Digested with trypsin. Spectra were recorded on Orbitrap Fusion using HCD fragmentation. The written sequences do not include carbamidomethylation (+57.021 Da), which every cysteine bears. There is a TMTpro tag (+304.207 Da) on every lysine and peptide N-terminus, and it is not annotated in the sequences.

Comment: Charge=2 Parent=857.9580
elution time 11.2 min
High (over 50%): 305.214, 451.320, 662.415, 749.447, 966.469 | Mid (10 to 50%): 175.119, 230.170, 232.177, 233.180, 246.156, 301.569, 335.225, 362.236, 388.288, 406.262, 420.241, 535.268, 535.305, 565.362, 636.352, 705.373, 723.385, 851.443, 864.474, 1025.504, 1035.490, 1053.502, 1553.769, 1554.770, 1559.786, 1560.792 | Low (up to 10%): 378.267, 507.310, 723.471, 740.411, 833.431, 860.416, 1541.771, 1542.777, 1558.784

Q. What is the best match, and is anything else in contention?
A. {"TETSQDSPNK": 0.99}

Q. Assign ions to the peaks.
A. 305.214: cleaved tag | 378.267: a1 | 406.262: b1 | 451.320: y1 | 507.310: a2 | 535.305: b2 | 565.362: y2 | 636.352: b3 | 662.415: y3 | 705.373: b4-H2O | 723.385: b4 | 749.447: y4 | 833.431: b5-H2O | 851.443: b5 | 864.474: y5 | 966.469: b6 | 1025.504: a7 | 1035.490: b7-H2O | 1053.502: b7

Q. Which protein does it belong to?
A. Versican core protein (Fragments) (Vcan, Q9ERB4), residues 2271 to 2280; it is shared, with other genes numbering 1.

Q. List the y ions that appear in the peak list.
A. y1, y2, y3, y4 and y5.

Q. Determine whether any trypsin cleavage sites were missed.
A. Count: 0.